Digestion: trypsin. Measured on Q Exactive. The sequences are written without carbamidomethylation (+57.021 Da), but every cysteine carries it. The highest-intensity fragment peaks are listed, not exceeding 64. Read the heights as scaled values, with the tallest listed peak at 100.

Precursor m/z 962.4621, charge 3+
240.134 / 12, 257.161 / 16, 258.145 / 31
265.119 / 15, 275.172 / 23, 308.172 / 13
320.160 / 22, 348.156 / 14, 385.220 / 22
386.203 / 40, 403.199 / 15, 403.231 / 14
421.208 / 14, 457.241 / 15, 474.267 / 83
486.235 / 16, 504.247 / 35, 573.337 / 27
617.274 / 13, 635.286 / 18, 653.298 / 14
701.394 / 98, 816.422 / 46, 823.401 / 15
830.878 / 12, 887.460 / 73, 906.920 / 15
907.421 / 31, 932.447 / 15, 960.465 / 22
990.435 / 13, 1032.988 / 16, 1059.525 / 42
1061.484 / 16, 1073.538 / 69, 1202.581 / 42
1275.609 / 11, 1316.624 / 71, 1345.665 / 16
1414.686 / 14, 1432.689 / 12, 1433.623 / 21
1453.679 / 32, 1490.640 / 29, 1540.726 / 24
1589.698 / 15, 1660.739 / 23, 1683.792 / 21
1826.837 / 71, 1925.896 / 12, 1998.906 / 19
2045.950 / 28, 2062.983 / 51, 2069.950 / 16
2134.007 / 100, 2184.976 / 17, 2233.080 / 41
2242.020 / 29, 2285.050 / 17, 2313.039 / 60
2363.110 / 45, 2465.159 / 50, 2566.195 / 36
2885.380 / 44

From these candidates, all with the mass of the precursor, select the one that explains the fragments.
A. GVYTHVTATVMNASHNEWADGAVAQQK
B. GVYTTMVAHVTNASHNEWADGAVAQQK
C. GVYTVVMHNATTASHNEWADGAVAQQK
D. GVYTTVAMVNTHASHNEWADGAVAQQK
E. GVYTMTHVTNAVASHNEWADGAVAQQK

GVYTTMVAHVTNASHNEWADGAVAQQK, option B. Matched b and y ions per candidate: 26 for A, 35 for B, 27 for C, 28 for D and 28 for E.

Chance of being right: 0.99
Marked peaks:
275.172: y2
403.231: y3
474.267: y4
573.337: y5
701.394: y7
816.422: y8
887.460: y9
1073.538: y10
1202.581: y11
1316.624: y12
1453.679: y13
1540.726: y14
1826.837: y17
1925.896: y18
2062.983: y19
2134.007: y20
2233.080: y21
2465.159: y23
2566.195: y24
1414.686: y26^2+
320.160: b3
421.208: b4
653.298: b6
823.401: b8
960.465: b9
1059.525: b10
1345.665: b13
1432.689: b14
1683.792: b16
906.920: b17^2+
1998.906: b18
2069.950: b19
2184.976: b20
2242.020: b21
2313.039: b22
257.161: y2-18
258.145: y2-17
385.220: y3-18
386.203: y3-17
457.241: y4-17
2045.950: y19-17
403.199: b4-18
504.247: b5-18
635.286: b6-18
2285.050: a22
2885.380: precursor
265.119: YT internal
308.172: VAH internal
907.421: b17^2+ isotope